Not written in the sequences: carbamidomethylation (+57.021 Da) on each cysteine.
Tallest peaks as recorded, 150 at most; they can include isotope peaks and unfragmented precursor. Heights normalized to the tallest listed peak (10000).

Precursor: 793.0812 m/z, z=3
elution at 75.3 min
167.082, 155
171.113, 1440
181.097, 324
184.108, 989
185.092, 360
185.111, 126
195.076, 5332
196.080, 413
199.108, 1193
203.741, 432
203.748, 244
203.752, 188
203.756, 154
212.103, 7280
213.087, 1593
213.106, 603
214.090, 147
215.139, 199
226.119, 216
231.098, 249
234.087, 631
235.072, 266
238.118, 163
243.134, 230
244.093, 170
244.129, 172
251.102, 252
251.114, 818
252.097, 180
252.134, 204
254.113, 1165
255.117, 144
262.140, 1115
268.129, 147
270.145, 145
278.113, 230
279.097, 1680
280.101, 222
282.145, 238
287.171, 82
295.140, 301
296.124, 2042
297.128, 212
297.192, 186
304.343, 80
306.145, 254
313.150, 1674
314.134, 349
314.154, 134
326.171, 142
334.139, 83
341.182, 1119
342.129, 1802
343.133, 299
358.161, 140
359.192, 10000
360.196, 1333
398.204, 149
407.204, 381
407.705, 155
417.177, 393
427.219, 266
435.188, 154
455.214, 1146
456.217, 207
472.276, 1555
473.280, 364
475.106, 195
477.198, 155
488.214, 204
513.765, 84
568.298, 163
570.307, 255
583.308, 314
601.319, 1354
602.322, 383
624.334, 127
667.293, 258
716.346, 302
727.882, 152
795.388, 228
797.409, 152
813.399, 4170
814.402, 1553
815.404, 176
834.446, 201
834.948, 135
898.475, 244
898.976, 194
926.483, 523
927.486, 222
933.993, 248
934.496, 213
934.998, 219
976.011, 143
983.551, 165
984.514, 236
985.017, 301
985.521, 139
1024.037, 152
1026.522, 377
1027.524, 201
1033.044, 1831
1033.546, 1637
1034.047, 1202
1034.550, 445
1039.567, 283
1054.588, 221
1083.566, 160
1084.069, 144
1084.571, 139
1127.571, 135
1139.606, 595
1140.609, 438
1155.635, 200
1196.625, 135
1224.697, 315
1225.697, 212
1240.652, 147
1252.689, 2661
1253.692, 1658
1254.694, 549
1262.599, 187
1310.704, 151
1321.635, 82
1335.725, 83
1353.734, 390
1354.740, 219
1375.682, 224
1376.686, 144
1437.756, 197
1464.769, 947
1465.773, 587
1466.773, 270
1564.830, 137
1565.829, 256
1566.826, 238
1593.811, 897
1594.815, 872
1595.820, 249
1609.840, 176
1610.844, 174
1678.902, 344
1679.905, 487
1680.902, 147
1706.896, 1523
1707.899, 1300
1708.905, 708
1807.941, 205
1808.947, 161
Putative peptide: NPTPTAQTLREELLPDELPDK
Est. probability: 99%
Next best: -
Formula: C103H169N27O37
Precursor mass error: +1.9 ppm
Cleavages seen: 14 of 20
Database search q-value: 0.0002
Measured neutral mass: 2376.222 Da
Peak labels: y3 at 359.19 | b2 at 212.10 | b2-NH3 at 195.08 | y7 at 813.40 | b3-NH3 at 296.12 | y18^2+ at 1033.04 | PDE internal at 342.13 | b3 at 313.15 | y18^2+ isotope at 1033.55 | PD internal at 213.09 | y4 at 472.28 | y7 isotope at 814.40 | PT-CO internal at 171.11 | y5 at 601.32 | y3 isotope at 360.20 | y18^2+ 2nd isotope at 1034.05 | PT internal at 199.11 | LPDE internal at 455.21 | y3-H2O at 341.18 | y2 at 262.14 | a2 at 184.11 | b2 isotope at 213.11 | y8 at 926.48 | y18^2+ 3rd isotope at 1034.55 | b2-NH3 isotope at 196.08 | y5 isotope at 602.32 | y7^2+ at 407.20 | y4 isotope at 473.28 | PD-CO internal at 185.09 | PT-H2O internal at 181.10 | y5-H2O at 583.31 | y6 at 716.35 | b3-H2O at 295.14 | y17^2+ isotope at 985.02 | PDE internal isotope at 343.13 | y9 at 1039.57 | PDELPD internal at 667.29 | b14 isotope at 1565.83 | y16^2+ at 933.99 | y15^2+ at 898.48 | b14 2nd isotope at 1566.83 | y17^2+ at 984.51 | EL internal at 243.13 | y7-H2O at 795.39 | y8 isotope at 927.49 | y16^2+ 2nd isotope at 935.00 | y16^2+ isotope at 934.50 | b3-NH3 isotope at 297.13 | LPDE internal isotope at 456.22 | PTA-H2O internal at 252.13 | y14^2+ at 834.45 | TL internal at 215.14 | y15^2+ isotope at 898.98 | y7 2nd isotope at 815.40 | y2-H2O at 244.13 | y19^2+ at 1083.57 | y7^2+ isotope at 407.71 | y18-H2O^2+ at 1024.04 | PTAQ internal at 398.20 | PD internal isotope at 214.09 | PTA internal at 270.15 | y19^2+ isotope at 1084.07 | y17-NH3^2+ at 976.01 | LPD internal at 326.17 | DEL internal at 358.16 | y17^2+ 2nd isotope at 985.52 | y19^2+ 2nd isotope at 1084.57 | b14 at 1564.83 | y14^2+ isotope at 834.95 | b3 isotope at 314.15 | a2 isotope at 185.11 | b12-NH3 at 1321.64

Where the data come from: The peptides come from proteins digested with trypsin. Instrument used: Q Exactive.